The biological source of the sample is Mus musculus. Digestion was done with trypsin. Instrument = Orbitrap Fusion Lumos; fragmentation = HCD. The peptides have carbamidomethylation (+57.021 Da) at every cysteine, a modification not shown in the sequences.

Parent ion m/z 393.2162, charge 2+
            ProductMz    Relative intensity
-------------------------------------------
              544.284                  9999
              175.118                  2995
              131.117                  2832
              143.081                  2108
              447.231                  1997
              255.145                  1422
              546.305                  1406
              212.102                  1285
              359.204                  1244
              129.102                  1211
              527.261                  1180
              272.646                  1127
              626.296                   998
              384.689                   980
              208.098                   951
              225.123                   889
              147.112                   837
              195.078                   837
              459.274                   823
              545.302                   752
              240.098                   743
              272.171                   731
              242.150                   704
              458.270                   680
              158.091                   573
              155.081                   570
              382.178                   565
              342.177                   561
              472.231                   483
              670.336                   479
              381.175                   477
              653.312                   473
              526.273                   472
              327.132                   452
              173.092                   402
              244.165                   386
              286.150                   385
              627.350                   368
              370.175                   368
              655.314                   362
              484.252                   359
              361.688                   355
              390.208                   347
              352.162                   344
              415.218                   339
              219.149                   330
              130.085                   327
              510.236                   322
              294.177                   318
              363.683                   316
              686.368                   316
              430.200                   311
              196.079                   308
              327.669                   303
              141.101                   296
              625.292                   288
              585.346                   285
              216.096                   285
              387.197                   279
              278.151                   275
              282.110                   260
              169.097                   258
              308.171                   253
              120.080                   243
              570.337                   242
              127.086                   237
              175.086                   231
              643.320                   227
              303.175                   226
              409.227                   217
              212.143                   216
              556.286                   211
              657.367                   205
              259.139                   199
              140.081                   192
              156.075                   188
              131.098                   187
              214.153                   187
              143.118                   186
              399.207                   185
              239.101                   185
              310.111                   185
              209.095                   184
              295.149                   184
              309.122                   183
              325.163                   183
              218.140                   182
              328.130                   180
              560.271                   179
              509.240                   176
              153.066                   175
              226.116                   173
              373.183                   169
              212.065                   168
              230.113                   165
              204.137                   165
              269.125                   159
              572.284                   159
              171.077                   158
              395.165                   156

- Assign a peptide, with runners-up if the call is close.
  QLPGSQR
Reliability: 99%

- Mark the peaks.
  158.09 [y1-NH3]; 175.12 [y1]; 214.15 [a2]; 225.12 [b2-NH3]; 242.15 [b2]; 272.65 [y5 2+]; 286.15 [y2-NH3]; 303.18 [y2]; 370.18 [internal PGSQ]; 373.18 [y3-NH3]; 390.21 [y3]; 430.20 [y4-NH3]; 447.23 [y4]; 526.27 [y5-H2O]; 527.26 [y5-NH3]; 544.28 [y5]; 657.37 [y6]

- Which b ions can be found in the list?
  b2.

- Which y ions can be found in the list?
  y1, y2, y3, y4, y5 and y6.